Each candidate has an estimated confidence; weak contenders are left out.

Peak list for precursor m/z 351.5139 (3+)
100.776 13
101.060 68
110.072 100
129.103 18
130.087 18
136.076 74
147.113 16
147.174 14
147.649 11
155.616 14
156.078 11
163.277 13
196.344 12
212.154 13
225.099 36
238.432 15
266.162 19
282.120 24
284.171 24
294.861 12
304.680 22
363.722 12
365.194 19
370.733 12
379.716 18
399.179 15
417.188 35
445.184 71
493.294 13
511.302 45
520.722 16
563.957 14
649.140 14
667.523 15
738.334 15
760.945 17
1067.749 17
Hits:
#1 HSGYPGGLHK (confident)
PTMs: none; Monoisotopic mass: 1051.5199 Da; Precursor error: -0.1 ppm; Intensity explained: 58%; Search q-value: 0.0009; Protein match: Large ribosomal subunit protein uL13 (rplM, P9WHE1); Position in protein: 77-86; Taxon: Mycobacterium tuberculosis; Measured neutral mass: 1051.520 Da; Order taken from the database: H1-S2, G6-L8
Interpreted peaks: 110.072 -> imm H | 129.103 -> y1-H2O | 130.087 -> y1-NH3 | 136.076 -> imm Y | 147.113 -> y1 | 225.099 -> b2 | 266.162 -> y2-H2O | 282.120 -> b3 | 284.171 -> y2 | 304.680 -> y6^2+ | 365.194 -> internal GGLH | 417.188 -> a4 | 445.184 -> b4 | 511.302 -> y5

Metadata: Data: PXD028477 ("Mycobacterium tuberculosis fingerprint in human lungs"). The study's record names Homo sapiens and Mycobacterium tuberculosis H37Rv. Conditions of this sample: material: exhaled breath condensate; extract: total protein, trypsin digest. The peptides come from proteins digested with trypsin. The mass spectrometer used for acquisition was Q Exactive HF-X.